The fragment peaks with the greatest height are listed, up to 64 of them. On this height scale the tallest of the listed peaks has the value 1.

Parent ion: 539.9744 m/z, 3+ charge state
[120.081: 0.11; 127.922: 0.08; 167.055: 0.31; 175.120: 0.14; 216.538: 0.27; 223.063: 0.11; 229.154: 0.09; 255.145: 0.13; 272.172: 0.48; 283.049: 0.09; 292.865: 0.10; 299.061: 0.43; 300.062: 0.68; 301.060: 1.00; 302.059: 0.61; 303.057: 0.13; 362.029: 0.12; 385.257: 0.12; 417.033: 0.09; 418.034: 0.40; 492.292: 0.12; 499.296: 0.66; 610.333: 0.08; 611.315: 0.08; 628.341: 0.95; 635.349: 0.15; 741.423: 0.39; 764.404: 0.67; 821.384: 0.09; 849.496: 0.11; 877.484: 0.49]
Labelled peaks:
- y1, 175.120
- y2, 272.172
- y3, 385.257
- y4, 499.296
- y5, 628.341
- y6, 741.423
- b5, 492.292
- b9, 764.404
- b10, 877.484
- y2-NH3, 255.145
- y5-H2O, 610.333
- y5-NH3, 611.315
- a10, 849.496
Candidate sequences:
1. GLAHITGGGLLENIPR, probability 0.99
Modifications: none
Chemical formula: C71H120N22O21
Theoretical neutral mass: 1616.8998 Da
Explained intensity: 48%
Cleavages seen: 8 of 15
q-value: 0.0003
Residues the ladder does not order: G1-I5, T6-G9

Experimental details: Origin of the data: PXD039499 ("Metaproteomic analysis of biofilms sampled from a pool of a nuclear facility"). Sample conditions: organism: biofilm bacterial community (Sphingomonas, Caulobacter, Acidovorax); material: biofilm scraped from pool wall; setting: storage pool for radioactive materials in a nuclear facility. Peptides were generated by digestion with trypsin. The mass spectrometer used for acquisition was Q Exactive HF.